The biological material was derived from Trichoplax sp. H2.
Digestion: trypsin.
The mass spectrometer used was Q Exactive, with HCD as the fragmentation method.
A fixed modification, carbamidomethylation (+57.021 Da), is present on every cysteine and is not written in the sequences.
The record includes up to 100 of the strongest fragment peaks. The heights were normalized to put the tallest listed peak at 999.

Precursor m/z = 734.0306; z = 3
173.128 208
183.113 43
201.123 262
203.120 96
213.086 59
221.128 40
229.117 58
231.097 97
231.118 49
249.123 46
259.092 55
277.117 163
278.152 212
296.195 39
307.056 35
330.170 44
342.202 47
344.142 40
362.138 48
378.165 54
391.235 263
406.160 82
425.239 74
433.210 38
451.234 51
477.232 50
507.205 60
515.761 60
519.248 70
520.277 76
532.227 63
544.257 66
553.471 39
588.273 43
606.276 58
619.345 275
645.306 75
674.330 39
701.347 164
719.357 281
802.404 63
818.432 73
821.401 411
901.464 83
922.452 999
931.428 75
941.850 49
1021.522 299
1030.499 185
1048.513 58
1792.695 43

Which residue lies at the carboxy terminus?
Lysine [K].

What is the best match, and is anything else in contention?
VTFEELVTEMVTSDVELMK, probability 99%

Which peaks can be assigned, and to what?
278.152 → y2
391.235 → y3
520.277 → y4
619.345 → y5
821.401 → y7
922.452 → y8
1021.522 → y9
201.123 → b2
477.232 → b4
606.276 → b5
719.357 → b6
818.432 → b7
1048.513 → b9
183.113 → b2-H2O
701.347 → b6-H2O
901.464 → b8-H2O
1030.499 → b9-H2O
173.128 → a2
213.086 → int TE-H2O
221.128 → int TF-CO
229.117 → int VE
231.097 → int TE
249.123 → int TF
259.092 → int EE
277.117 → int FE
342.202 → int ELV
344.142 → int DVE
362.138 → int TEM
378.165 → int TFE
406.160 → int FEE
507.205 → int TFEE

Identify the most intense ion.
Ion y8 is the peak at m/z 922.452: the last 8 residues (TSDVELMK), charge 1+.